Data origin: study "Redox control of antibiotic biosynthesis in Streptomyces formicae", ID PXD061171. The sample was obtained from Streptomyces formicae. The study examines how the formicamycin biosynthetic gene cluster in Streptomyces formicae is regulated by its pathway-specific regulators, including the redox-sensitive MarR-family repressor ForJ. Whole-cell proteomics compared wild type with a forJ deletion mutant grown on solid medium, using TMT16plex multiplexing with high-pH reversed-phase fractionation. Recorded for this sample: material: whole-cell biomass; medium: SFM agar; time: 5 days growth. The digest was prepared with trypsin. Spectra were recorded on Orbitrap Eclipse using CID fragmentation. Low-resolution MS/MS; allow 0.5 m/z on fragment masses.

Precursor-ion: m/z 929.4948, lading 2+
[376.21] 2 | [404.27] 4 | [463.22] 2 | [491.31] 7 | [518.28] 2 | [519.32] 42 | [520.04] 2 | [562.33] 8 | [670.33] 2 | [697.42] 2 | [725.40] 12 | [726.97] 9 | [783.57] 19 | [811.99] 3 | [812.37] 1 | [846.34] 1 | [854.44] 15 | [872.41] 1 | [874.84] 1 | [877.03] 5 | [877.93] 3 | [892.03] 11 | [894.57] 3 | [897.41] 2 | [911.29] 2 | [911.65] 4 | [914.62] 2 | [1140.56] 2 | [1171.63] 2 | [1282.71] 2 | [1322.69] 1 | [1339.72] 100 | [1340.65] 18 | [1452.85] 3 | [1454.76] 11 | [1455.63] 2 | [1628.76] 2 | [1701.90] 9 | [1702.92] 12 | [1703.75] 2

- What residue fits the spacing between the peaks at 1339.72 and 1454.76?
  The distance between the peaks is 115.04, which fits the residue mass of aspartate (D), 115.03.

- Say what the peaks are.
  y12	1171.63
y14 +PA	1339.72
y15 +D	1454.76
b1 +(+304.21)-V	404.27
b6	914.62
b10	1282.71
b12 +GL	1452.85
b12++	726.97
b13++ +I	783.57
b14++ +G	811.99
b15++ +C(+57.02)	892.03
a2	491.31
y5 or b2	519.32
y14 M+1	1340.65
y15 M+1	1455.63

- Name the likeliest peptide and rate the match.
  (+304.21)-VDPAARPEAAGLIGC(+57.02)G - high, 99%

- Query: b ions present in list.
  b1, b6, b10, b12, b13, b14 and b15.

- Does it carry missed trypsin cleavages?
  Count: 0.